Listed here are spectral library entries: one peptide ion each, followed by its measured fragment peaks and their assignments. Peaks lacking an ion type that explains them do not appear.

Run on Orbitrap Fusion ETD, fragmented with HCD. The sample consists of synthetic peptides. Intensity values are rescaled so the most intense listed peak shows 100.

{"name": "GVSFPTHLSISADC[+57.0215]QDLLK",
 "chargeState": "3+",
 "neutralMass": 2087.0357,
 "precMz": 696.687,
 "peak_list": [[110.0713,9,"imm H"],[120.0808,16,"imm F"],[129.1022,100,"a2"],[130.0865,5,"y1-NH3"],[131.0811,5,"int SA-CO"],[147.1128,11,"y1"],[157.0971,30,"b2"],[159.0764,3,"int SA"],[171.1126,3,"int PT-CO"],[173.1281,2,"int LS-CO"],[199.1071,4,"int PT"],[201.1229,3,"int LS"],[207.1125,23,"int SF-CO"],[223.1546,2,"int HL-CO"],[226.1186,12,"b3-H2O"],[235.1070,6,"int SF"],[244.1288,14,"b3"],[251.1514,4,"int HL"],[260.1965,10,"y2"],[318.1536,3,"int PTH-H2O"],[336.1658,9,"int PTH"],[373.1874,5,"b4-H2O"],[373.2797,7,"y3"],[380.1923,6,"y6-NH3^2+"],[404.1206,4,"int DC[+57.0215]Q"],[446.2174,3,"y7^2+"],[449.2507,11,"int PTHL"],[454.7362,2,"b9-H2O^2+"],[483.2364,2,"int FPTH"],[488.3090,6,"y4"],[517.2066,2,"int C[+57.0215]QDL"],[519.1507,4,"int DC[+57.0215]QD"],[525.2510,2,"y9^2+"],[536.2823,7,"int PTHLS"],[599.3411,2,"y5-NH3"],[616.3651,6,"y5"],[649.3689,4,"int PTHLSI"],[741.8679,2,"y13-NH3^2+"],[750.3786,15,"y13^2+"],[776.3964,19,"y6"],[800.9096,3,"y14^2+"],[801.4037,4,"y14^2+ 13C"],[839.4364,2,"b8"],[840.4288,6,"y15-H2O^2+"],[840.9264,7,"y15-H2O^2+ 13C"],[849.4301,38,"y15^2+"],[891.4231,27,"y7"],[908.4603,6,"b9-H2O"],[922.9663,10,"y16^2+"],[926.4737,8,"b9"],[927.4656,3,"b9 13C"],[957.4719,5,"y17-H2O^2+"],[962.4597,16,"y8"],[966.4813,25,"y17^2+"],[966.9793,37,"y17^2+ 13C"],[1021.5381,4,"b10-H2O"],[1031.4783,2,"y9-H2O"],[1039.5573,3,"b10"],[1049.4921,33,"y9"],[1162.5737,8,"y10"],[1249.6110,23,"y11"],[1362.6896,9,"y12"]]}
Confidence: 99%

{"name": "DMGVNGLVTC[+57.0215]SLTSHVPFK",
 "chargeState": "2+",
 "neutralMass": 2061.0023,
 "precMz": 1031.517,
 "peak_list": [[129.1020,11,"y1-H2O"],[147.1125,8,"y1"],[157.0968,3,"int GV"],[172.0710,2,"int NG"],[217.1325,8,"int PF-CO"],[219.0799,12,"a2"],[245.1282,12,"int PF"],[247.0752,20,"b2"],[271.1390,8,"int GVN"],[285.1550,15,"int NGL"],[294.1806,11,"y2"],[304.0956,65,"b3"],[324.1657,2,"int SHV"],[328.1598,3,"int GVNG"],[361.1555,3,"int VTC[+57.0215]"],[373.2214,3,"y3-H2O"],[375.1699,16,"a4"],[384.2232,4,"int VNGL"],[391.2336,100,"y3"],[403.1665,14,"b4"],[425.2151,4,"int TSHV"],[490.3023,10,"y4"],[500.1807,8,"b5-NH3"],[517.2012,3,"b5"],[557.2005,17,"b6-NH3"],[574.2271,12,"b6"],[627.3612,8,"y5"],[638.8243,3,"y11^2+"],[659.3191,9,"a7"],[669.3051,8,"b7-H2O"],[670.2872,11,"b7-NH3"],[687.3066,21,"b7"],[714.3920,17,"y6"],[744.8972,3,"y13^2+"],[769.3473,8,"b8-NH3"],[773.4120,4,"y14^2+"],[786.3777,9,"b8"],[815.4431,15,"y7"],[908.4734,9,"y17^2+"],[928.5222,7,"y8"],[1015.5454,13,"y9"],[1022.9859,10,"precursor-NH3^2+"],[1175.5874,25,"y10"],[1276.6313,72,"y11"],[1357.6799,4,"y12-H2O"],[1375.7012,46,"y12"],[1545.8046,15,"y14"],[1554.7091,3,"b15-H2O"],[1659.8458,11,"y15"],[1671.7834,8,"b16"]]}
Confidence: 90%